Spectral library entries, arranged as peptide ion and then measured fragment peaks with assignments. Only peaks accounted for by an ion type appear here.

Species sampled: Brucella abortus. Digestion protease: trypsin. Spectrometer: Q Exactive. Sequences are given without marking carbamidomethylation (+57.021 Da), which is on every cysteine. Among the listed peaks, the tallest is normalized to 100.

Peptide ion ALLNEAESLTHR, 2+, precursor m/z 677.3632
157.134   75 a2
175.119   28 y1
185.129   66 b2
315.130   12 int(NEA)
528.759   8 y9(2+)
585.298   9 y10(2+)
742.384   61 y6
813.425   90 y7
942.472   54 y8
1039.481   8 y9-NH3
1056.506   100 y9
1169.593   40 y10
P(correct): 99%

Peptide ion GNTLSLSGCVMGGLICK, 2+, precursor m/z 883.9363
172.072   11 b2
255.110   48 b3-H2O
273.119   55 b3
307.144   52 y2
455.224   9 b5-H2O
590.334   16 y5
647.359   52 y6
778.395   37 y7
877.463   11 y8
1037.493   15 y9
1094.521   78 y10
1181.553   100 y11
1294.639   26 y12
1381.675   67 y13
P(correct): 99%

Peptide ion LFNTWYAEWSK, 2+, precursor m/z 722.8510
120.081   77 imm(F)
129.102   15 y1-H2O
159.093   33 imm(W)
233.166   100 a2
234.145   17 y2
261.161   17 b2
420.224   47 y3
620.302   20 y5
783.369   57 y6
969.454   22 y7
1184.534   37 y9
P(correct): 99%

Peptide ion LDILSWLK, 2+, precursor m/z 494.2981
159.092   22 imm(W)
201.124   77 a2
229.118   42 b2
274.121   21 int(SW)
446.276   22 y3
533.308   91 y4
646.393   100 y5
759.479   39 y6
874.501   28 y7
P(correct): 99%